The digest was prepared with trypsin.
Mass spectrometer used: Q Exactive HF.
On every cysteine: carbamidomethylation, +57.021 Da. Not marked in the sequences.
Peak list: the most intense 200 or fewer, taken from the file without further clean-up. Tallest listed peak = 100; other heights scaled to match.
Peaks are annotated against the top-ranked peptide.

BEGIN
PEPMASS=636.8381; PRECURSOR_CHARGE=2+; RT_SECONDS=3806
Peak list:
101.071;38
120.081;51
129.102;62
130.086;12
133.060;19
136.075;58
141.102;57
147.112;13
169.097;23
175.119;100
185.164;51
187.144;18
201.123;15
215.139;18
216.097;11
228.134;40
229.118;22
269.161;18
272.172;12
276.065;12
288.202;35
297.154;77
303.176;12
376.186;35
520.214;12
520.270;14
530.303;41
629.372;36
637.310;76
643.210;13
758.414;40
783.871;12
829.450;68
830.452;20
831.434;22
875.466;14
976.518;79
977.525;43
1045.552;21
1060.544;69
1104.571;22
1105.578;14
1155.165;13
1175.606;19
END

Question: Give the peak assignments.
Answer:
ion	m/z
imm. Q	101.07
imm. F	120.08
a2	141.10
b2	169.10
y1	175.12
EV-28 internal	201.12
VQ internal	228.13
EV internal	229.12
a3	269.16
b3	297.15
y2	303.18
y4	530.30
y5	629.37
y6	758.41
y7	829.45
y7 M+1	830.45
y8	976.52
y8 M+1	977.53
y9	1104.57
y9 M+1	1105.58
y10	1175.61

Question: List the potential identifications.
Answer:
#1 PAQFAEVVQQR (prob. 99%)

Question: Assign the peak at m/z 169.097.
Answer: At m/z 169.097: b2, corresponding to the first 2 residues (PA), charge 1+.

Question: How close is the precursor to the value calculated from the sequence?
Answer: Taking 636.8384 as the calculated m/z, the error equals -0.5 ppm.

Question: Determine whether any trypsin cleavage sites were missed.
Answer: No site was missed.